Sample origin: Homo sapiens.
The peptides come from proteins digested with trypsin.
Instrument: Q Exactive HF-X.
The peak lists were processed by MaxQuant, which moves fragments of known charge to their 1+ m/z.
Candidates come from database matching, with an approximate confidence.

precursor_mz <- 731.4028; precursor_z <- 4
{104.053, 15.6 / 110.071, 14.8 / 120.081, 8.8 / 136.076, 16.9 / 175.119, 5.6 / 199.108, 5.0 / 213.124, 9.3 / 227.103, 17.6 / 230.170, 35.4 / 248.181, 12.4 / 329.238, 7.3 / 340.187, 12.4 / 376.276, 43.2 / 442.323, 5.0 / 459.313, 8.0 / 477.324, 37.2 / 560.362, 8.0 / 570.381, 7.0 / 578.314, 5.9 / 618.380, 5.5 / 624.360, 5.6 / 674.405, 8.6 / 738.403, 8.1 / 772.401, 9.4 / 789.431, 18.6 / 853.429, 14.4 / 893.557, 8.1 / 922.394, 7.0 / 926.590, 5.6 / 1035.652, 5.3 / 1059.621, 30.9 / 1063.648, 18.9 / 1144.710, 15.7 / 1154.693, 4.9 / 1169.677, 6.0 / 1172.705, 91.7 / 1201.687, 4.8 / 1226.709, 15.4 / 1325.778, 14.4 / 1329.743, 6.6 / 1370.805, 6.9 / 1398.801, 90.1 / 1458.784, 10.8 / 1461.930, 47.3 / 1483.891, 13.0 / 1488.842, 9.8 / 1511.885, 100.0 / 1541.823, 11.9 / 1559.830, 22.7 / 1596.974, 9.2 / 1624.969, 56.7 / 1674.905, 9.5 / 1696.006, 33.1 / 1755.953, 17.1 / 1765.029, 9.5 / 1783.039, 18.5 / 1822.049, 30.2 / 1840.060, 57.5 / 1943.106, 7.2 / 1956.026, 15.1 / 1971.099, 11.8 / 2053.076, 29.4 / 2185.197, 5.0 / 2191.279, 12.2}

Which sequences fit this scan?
{"[TMT6plex]-GQTEGK[TMT6plex]IPELLASGMVDNM[Oxidation]TK[TMT6plex]": "99%"}

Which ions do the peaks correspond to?
m/z 104.053: immonium M
m/z 199.108: int(PE-CO)
m/z 227.103: int(PE)
m/z 230.170: whole tag
m/z 340.187: int(IPE)
m/z 376.276: y1
m/z 459.313: y2-H2O
m/z 477.324: y2
m/z 560.362: y3-CH4SO
m/z 624.360: y3
m/z 674.405: y4-CH4SO
m/z 738.403: y4
m/z 789.431: y5-CH4SO
m/z 853.429: y5
m/z 1059.621: b6
m/z 1144.710: a7
m/z 1154.693: b7-H2O
m/z 1172.705: b7
m/z 1370.805: a9
m/z 1398.801: b9
m/z 1483.891: a10
m/z 1511.885: b10
m/z 1596.974: a11
m/z 1624.969: b11
m/z 1696.006: b12
m/z 1765.029: b13-H2O
m/z 1783.039: b13
m/z 1822.049: b14-H2O
m/z 1840.060: b14
m/z 1943.106: a15
m/z 1971.099: b15
m/z 2185.197: b17

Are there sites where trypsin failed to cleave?
Cleavage was missed after K6, for a total of 1.